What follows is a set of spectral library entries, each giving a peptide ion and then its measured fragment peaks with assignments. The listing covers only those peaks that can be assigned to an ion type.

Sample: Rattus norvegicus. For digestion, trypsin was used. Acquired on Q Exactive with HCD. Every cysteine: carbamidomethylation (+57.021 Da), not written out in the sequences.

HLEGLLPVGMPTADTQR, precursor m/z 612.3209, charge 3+
'976.446','0.20'(y9) '916.526','0.31'(b9) '788.389','1.00'(y7)
'691.333','0.21'(y6) '663.381','0.80'(b6) '635.387','0.12'(a6)
'590.287','0.18'(y5) '550.298','0.27'(b5) '522.305','0.09'(a5)
'519.250','0.10'(y4) '404.224','0.18'(y3) '394.698','0.12'(y7^2)
'254.149','0.29'(internal PVG) '251.150','0.11'(b2) '223.154','0.07'(a2)
'175.119','0.18'(y1)
Confidence in the match: 99%

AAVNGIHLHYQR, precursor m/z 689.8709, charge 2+
'1137.586','0.47'(y9) '1023.558','0.36'(y8) '853.439','0.84'(y6)
'776.447','0.15'(b8) '716.387','0.44'(y5) '681.353','0.16'(precursor-NH3^2)
'663.361','0.15'(b7) '603.298','0.58'(y4) '569.299','0.19'(y9^2)
'466.240','0.26'(y3) '427.226','0.17'(y6^2) '303.178','0.19'(y2)
'242.149','0.23'(b3) '175.119','1.00'(y1) '158.092','0.35'(y1-NH3)
'143.081','0.18'(b2)
Confidence in the match: 99%

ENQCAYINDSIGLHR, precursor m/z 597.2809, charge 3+
'1024.554','0.30'(y9) '911.465','0.84'(y8) '797.429','0.33'(y7)
'682.399','0.42'(y6) '595.368','0.35'(y5) '482.282','1.00'(y4)
'395.138','0.27'(internal CAY) '354.141','0.28'(b3-H2O) '312.178','0.22'(y2)
'226.082','0.50'(b2-H2O) '175.119','0.43'(y1)
Confidence in the match: 99%